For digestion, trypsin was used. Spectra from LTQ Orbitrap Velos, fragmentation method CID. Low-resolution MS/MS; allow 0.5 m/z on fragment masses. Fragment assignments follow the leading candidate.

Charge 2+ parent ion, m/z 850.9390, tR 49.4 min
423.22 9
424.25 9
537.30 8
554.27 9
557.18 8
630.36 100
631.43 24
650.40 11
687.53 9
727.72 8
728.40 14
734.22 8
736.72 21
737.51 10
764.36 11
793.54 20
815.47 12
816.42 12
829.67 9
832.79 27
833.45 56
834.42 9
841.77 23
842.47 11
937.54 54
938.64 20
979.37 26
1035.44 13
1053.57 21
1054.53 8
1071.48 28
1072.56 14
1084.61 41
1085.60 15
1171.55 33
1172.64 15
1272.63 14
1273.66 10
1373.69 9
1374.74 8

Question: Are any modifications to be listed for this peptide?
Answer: No modification to report.

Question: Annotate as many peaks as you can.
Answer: 630.36 -> y6, 631.43 -> y6 isotope, 687.53 -> y13^2+, 727.72 -> y14-18^2+, 764.36 -> b7, 793.54 -> y7, 833.45 -> y8-17 or b8-18, 841.77 -> precursor-18^2+, 937.54 -> y9, 938.64 -> y9 isotope, 1053.57 -> b10-18, 1054.53 -> b10-18 isotope, 1071.48 -> b10, 1072.56 -> b10 isotope, 1084.61 -> y10, 1085.60 -> y10 isotope, 1171.55 -> y11, 1172.64 -> y11 isotope, 1272.63 -> y12, 1273.66 -> y12 isotope, 1373.69 -> y13, 1374.74 -> y13 isotope

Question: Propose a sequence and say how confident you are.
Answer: VEVTTSFSGYPATLTK [99%]

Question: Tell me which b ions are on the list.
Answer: b7 and b10.